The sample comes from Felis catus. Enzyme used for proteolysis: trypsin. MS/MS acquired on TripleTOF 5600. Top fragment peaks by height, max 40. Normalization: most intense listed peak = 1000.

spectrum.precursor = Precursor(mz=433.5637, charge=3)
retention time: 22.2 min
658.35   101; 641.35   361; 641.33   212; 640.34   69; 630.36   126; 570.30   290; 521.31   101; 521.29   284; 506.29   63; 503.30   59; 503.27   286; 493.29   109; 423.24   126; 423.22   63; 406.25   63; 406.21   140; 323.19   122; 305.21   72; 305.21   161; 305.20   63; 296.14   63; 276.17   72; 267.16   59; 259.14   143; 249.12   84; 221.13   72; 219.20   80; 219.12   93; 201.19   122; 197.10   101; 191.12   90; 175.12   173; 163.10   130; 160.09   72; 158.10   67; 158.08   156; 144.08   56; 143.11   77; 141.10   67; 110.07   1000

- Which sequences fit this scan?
  [iTRAQ8plex]-ESHAFFTR
Reliability: near certain, 99%

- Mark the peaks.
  {"immonium H": 110.07, "y1-17": 158.10, "y1": 175.12, "internal AF": 219.12, "internal FT-28": 221.13, "internal FT": 249.12, "y2-17": 259.14, "y2": 276.17, "internal SHA": 296.14, "tag ion": 305.21, "y3": 423.24, "b2": 521.29, "a3": 630.36, "b3-18": 640.34, "y5": 641.35, "b3": 658.35}

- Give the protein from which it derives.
  Cochlin (COCH, A0ABI7Z610), residues 648 to 655.

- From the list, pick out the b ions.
  b2 and b3.

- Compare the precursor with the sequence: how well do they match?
  The theoretical value, m/z 433.5647, yields a relative error of -2.2 ppm.

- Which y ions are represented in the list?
  y1, y2, y3 and y5.